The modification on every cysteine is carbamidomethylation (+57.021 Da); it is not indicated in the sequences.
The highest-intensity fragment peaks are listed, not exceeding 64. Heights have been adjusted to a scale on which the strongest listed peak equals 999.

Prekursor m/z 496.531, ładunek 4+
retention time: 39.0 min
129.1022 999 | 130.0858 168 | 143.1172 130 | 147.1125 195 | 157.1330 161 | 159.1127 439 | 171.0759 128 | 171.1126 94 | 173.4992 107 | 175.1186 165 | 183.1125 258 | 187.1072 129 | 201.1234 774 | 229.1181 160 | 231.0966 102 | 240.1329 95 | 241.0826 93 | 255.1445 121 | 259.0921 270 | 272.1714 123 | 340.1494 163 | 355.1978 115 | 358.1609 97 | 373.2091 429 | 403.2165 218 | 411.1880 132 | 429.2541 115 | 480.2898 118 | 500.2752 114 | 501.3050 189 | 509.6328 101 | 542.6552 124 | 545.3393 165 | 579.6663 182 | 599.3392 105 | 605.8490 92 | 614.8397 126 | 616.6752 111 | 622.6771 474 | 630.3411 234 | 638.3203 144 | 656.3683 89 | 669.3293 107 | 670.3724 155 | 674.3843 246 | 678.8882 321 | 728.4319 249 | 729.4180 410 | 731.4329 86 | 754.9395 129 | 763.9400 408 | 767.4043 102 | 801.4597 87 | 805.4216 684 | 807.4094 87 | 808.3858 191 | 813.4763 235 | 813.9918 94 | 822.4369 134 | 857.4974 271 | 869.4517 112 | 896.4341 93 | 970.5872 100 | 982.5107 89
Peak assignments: 147.1125 is y1, 373.2091 is y3, 187.1072 is y3^2+, 501.3050 is y4, 630.3411 is y5, 729.4180 is y6, 857.4974 is y7, 429.2541 is y7^2+, 970.5872 is y8, 614.8397 is y10^2+, 678.8882 is y11^2+, 728.4319 is y12^2+, 763.9400 is y13^2+, 509.6328 is y13^3+, 813.4763 is y14^2+, 542.6552 is y14^3+, 229.1181 is b2, 358.1609 is b3, 129.1022 is y1-H2O, 130.0858 is y1-NH3, 355.1978 is y3-H2O, 605.8490 is y10-H2O^2+, 670.3724 is y11-NH3^2+, 754.9395 is y13-H2O^2+, 340.1494 is b3-H2O, 201.1234 is a2, 143.1172 is VA-CO internal, 171.1126 is VA internal, 231.0966 is EE-CO internal, 241.0826 is EE-H2O internal, 259.0921 is EE internal
Ranking: {"VEEVAVKEEIKVEKPEK": 0.99}
PTMs: none; Elemental formula: C88H151N21O30; Explained intensity: 56%; Bond coverage: 13 of 16; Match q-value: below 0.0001; Precursor neutral mass: 1982.095 Da; Residues the ladder does not order: V1-E2, P15-E16

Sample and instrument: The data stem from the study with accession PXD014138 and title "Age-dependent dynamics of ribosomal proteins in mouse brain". Source species: Mus musculus. Conditions of this sample: strain: CD-1 IGS. Digest: trypsin. Recorded on Orbitrap Fusion.